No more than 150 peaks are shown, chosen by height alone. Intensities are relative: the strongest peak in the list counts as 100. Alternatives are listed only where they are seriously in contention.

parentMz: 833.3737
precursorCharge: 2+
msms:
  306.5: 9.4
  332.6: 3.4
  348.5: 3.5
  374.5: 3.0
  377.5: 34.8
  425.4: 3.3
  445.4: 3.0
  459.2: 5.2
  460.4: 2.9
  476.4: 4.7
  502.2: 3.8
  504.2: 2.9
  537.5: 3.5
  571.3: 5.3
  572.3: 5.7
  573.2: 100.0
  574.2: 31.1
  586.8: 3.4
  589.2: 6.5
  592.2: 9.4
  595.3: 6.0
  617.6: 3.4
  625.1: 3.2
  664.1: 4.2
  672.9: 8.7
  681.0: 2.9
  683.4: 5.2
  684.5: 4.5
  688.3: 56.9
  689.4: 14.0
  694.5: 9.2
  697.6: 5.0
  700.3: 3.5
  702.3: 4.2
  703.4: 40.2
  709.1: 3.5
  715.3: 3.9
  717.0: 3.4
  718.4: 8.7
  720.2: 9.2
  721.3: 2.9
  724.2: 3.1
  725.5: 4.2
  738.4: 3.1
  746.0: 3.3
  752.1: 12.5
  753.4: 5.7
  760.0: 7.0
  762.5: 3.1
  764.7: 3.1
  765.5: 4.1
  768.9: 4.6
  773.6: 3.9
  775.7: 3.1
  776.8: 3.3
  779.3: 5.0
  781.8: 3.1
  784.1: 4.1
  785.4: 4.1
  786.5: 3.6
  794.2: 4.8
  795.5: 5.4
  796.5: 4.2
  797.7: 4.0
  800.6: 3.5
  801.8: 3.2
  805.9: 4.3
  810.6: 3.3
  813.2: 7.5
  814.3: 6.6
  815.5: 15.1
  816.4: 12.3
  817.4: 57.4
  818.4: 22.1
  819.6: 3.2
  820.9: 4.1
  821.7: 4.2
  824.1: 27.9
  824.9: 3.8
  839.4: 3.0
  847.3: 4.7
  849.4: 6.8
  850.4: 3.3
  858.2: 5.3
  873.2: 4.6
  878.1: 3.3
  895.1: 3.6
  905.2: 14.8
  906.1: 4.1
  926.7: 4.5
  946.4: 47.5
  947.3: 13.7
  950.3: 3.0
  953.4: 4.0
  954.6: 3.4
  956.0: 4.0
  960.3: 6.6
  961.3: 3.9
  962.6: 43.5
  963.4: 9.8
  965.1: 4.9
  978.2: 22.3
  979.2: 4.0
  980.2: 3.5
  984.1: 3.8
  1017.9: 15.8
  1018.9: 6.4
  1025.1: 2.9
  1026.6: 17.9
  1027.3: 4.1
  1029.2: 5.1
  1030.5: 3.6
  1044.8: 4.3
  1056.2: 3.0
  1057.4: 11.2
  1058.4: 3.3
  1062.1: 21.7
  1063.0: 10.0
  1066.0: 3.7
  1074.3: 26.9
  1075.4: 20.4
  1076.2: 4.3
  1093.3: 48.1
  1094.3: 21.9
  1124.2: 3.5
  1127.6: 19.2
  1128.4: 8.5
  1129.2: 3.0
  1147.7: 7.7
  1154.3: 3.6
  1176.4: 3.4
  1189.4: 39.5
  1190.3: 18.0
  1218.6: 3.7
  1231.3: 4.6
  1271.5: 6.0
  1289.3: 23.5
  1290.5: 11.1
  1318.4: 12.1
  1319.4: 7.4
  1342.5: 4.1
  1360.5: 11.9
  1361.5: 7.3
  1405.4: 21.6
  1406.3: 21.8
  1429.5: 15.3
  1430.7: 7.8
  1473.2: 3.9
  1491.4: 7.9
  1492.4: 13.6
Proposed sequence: FLSEDQEEDPVAMR 99%
Monoisotopic mass: 1664.7352 Da; Explained intensity: 52%; Bonds covered: 11 of 13; Taxon: Bemisia tabaci; Precursor neutral mass: 1664.733 Da; Order taken from the database: F1-L2, P10-V11
Ion assignments:
y5	573.2
y6	688.3
y7	817.4
y8	946.4
y9	1074.3
y10	1189.4
y11	1318.4
y12	1405.4
y12 2+	703.4
b5	592.2
b6	720.2
b7	849.4
b8	978.2
b9	1093.3
b11	1289.3
b12	1360.5
b13	1491.4
y9-NH3	1057.4
b8-H2O	960.3
b11-H2O	1271.5
b12-H2O	1342.5
parent-H2O 2+	824.1
y5 iso1	574.2
y6 iso1	689.4
b6 iso1	721.3
y7 iso1	818.4
b7 iso1	850.4
y8 iso1	947.3
b8 iso1	979.2
y9-NH3 iso1	1058.4
y9 iso1	1075.4
b9 iso1	1094.3
b11 iso1	1290.5
y11 iso1	1319.4
b12 iso1	1361.5
y12 iso1	1406.3

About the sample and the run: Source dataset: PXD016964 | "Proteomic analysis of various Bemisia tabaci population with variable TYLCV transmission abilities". Source species: Bemisia tabaci. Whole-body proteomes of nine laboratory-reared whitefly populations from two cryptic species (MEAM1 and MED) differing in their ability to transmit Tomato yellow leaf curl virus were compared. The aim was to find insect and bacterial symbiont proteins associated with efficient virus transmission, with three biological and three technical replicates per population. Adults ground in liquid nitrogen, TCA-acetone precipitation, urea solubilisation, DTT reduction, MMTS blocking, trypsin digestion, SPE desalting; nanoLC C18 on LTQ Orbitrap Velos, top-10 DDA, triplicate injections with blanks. Sample details: material: whole adult insects; medium: cotton seedlings. The digest was prepared with trypsin. Acquisition was done on LTQ Orbitrap Velos. Expect fragment mass errors of up to 0.5 m/z.